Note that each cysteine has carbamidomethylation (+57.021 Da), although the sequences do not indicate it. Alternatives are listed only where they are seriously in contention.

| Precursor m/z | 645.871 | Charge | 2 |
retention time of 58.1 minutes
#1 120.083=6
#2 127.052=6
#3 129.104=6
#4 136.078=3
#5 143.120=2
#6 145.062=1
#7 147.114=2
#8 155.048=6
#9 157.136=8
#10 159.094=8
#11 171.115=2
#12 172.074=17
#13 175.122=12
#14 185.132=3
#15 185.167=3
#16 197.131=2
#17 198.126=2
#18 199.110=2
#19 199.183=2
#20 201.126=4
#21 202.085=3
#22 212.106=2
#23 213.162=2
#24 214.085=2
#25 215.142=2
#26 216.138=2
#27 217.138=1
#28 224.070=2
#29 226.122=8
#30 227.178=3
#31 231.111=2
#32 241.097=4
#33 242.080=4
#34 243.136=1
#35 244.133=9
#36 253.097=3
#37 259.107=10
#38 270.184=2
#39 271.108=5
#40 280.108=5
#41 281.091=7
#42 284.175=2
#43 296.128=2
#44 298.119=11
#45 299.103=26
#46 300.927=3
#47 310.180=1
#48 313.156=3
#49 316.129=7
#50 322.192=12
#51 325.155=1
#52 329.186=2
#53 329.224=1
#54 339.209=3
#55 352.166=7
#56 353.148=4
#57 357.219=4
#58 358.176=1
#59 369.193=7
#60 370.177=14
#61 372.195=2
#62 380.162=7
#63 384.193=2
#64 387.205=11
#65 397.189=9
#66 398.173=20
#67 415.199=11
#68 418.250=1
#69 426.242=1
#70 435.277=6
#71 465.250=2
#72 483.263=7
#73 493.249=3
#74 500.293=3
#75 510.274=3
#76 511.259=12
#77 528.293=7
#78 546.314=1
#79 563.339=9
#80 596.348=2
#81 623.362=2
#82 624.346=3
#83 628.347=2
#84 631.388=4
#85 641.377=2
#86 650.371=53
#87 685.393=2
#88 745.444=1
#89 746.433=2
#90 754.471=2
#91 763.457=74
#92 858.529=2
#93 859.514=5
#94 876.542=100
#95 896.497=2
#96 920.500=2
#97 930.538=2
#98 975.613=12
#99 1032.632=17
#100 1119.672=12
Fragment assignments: 876.542 -> y7, 763.457 -> y6, 650.371 -> y5, 299.103 -> b4-17, 398.173 -> b5-17, 172.074 -> b2, 1032.632 -> y9, 175.122 -> y1, 1119.672 -> y10, 511.259 -> b6-17, 322.192 -> y2, 975.613 -> y8, 415.199 -> b5, 387.205 -> a5, 298.119 -> b4-18, 259.107 -> b3, 244.133 -> internal-SGV, 563.339 -> y4, 397.189 -> b5-18, 226.122 -> internal-SGV-18, 316.129 -> b4, 127.052 -> internal-SG-18, 155.048 -> b2-17, 435.277 -> y3, 120.083 -> immonium F, 859.514 -> y7-17, 241.097 -> b3-18, 357.219 -> internal-SGVI, 201.126 -> internal-LS, 242.080 -> b3-17, 510.274 -> b6-18, 185.167 -> internal-VI-28, 202.085 -> internal-NS, 624.346 -> b7-17, 227.178 -> internal-IL, 199.183 -> internal-IL-28, 270.184 -> internal-GVI, 329.186 -> internal-LSQ, 213.162 -> internal-VI, 623.362 -> b7-18, 746.433 -> y6-17, 231.111 -> a3, 858.529 -> y7-18, 745.444 -> y6-18, 546.314 -> y4-17, 145.062 -> internal-SG, 358.176 -> internal-NSGV, 418.250 -> y3-17
Proposed sequence: GNSGVILSQLFR
Probability correct: 0.95
Chemical formula: C57H95N17O17
Matched intensity: 76%

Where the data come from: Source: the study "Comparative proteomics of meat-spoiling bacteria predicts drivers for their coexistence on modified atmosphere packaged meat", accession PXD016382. The proteins had been digested by trypsin. Fragmentation was carried out by HCD, with Q Exactive HF-X as the instrument.